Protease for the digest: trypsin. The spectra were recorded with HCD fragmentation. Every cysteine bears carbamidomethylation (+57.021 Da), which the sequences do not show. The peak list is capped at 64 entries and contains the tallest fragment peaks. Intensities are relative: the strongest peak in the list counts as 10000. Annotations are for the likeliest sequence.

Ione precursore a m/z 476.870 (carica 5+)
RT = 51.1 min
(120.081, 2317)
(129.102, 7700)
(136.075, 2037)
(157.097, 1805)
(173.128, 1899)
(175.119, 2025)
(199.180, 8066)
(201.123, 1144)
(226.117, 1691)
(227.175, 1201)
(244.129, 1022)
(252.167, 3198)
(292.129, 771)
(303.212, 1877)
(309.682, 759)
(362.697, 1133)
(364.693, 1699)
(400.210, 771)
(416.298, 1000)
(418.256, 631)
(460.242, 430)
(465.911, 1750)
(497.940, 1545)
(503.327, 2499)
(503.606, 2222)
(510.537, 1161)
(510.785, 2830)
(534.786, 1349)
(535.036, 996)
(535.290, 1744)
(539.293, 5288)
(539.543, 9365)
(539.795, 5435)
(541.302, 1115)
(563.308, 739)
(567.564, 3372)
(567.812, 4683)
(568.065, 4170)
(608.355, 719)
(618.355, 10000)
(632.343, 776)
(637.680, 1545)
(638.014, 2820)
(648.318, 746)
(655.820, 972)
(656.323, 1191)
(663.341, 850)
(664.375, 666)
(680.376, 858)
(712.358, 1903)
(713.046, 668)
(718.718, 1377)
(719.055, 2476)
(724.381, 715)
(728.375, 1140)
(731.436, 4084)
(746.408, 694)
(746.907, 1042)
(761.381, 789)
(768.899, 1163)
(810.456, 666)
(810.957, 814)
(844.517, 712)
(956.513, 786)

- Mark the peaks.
  175.119 (y1 +R) | 303.212 (y2 +K) | 416.298 (y3 +L) | 503.327 (y4 +S) | 252.167 (y4++) | 618.355 (y5 +D) | 309.682 (y5++) | 731.436 (y6 +I) | 844.517 (y7 +I) | 608.355 (y10++ +KDQ) | 746.408 (y12++ +FE) | 497.940 (y12+++) | 810.456 (y13++ +K) | 637.680 (y15+++ +YQ) | 680.376 (y16+++ +K) | 718.718 (y17+++ +D) | 227.175 (b2 +LI) | 768.899 (b12++) | 199.180 (a2) | 120.081 (imm. F) | 136.075 (imm. Y) | 638.014 (y15+++ 13C) | 719.055 (y17+++ 13C) | 746.907 (y12++ 13C) | 810.957 (y13++ 13C)

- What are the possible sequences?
  1. LIDKYQKFEKDQIIDSLKR: confident, 99%